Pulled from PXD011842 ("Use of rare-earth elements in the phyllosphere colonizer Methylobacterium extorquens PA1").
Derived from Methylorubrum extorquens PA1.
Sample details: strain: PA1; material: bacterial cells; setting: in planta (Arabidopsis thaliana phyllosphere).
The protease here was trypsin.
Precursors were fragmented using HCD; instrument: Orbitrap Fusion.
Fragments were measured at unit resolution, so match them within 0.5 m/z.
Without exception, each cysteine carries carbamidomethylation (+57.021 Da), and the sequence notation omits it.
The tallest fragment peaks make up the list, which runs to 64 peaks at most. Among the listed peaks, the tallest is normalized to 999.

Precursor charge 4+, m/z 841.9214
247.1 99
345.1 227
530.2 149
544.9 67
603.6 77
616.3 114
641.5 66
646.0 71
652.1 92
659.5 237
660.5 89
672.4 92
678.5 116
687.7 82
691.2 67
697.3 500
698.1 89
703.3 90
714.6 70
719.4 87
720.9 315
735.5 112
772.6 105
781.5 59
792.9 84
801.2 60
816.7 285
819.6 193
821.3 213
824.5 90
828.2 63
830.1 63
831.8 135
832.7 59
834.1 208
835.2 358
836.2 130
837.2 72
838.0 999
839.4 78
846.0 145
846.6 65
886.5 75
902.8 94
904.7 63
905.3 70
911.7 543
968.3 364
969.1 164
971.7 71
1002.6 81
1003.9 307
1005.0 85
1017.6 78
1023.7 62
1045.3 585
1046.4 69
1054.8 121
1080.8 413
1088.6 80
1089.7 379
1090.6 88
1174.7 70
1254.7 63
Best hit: DMLLHTATEEIGHIEMLATAVAMNLENAPTK [99%]
Mods: none
Monoisotopic mass: 3363.6513 Da
Mass error: +1.5 ppm
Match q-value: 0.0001
Neutral mass: 3363.656 Da
Order not shown by the fragments: D1-M2, L4-T8, E9-I11, G12-I14, N24-L25, N27-A28, P29-K31
Ions assigned: [(247.1, "b2"), (345.1, "y3"), (530.2, "y5"), (544.9, "y10++"), (659.5, "y6"), (660.5, "y6 isotope"), (703.3, "b19+++"), (772.6, "y15++ or y7"), (781.5, "b14++"), (828.2, "y23+++"), (838.0, "y16++"), (846.0, "b15++"), (886.5, "y8"), (911.7, "b16++"), (968.3, "b17++"), (1002.6, "y28+++"), (1003.9, "b18++"), (1017.6, "y9"), (1080.8, "b20-H2O++"), (1088.6, "y10"), (1089.7, "b20++"), (1174.7, "b22++"), (1254.7, "b11")]